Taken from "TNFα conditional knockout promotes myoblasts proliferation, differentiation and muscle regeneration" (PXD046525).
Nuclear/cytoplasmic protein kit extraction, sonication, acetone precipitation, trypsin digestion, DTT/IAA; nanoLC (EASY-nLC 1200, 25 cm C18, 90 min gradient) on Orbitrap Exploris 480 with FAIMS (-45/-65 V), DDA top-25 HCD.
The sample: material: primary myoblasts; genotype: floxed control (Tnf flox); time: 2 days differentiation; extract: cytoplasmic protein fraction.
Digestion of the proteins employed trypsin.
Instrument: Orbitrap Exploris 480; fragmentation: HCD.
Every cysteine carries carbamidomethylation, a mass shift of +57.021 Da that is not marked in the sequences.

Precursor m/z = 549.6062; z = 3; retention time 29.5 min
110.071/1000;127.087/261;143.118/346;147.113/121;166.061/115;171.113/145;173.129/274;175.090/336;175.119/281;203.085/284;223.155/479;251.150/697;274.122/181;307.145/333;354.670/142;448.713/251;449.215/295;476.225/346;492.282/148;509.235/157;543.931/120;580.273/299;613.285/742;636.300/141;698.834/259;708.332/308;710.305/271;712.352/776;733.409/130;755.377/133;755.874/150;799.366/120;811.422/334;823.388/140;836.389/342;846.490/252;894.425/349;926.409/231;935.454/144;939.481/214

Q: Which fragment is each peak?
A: 175.119 -> y1, 476.225 -> y3, 613.285 -> y4, 307.145 -> y4 2+, 712.352 -> y5, 811.422 -> y6, 939.481 -> y7, 698.834 -> y11 2+, 755.377 -> y12 2+, 251.150 -> b2, 509.235 -> b4, 580.273 -> b5, 708.332 -> b6, 354.670 -> b6 2+, 836.389 -> b7, 935.454 -> b8, 223.155 -> a2, 543.931 -> parent-NH3 3+, 110.071 -> immonium H, 755.874 -> y12 2+ iso1

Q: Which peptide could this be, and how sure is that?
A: {"HLEEAQQVVHWDR": 0.99}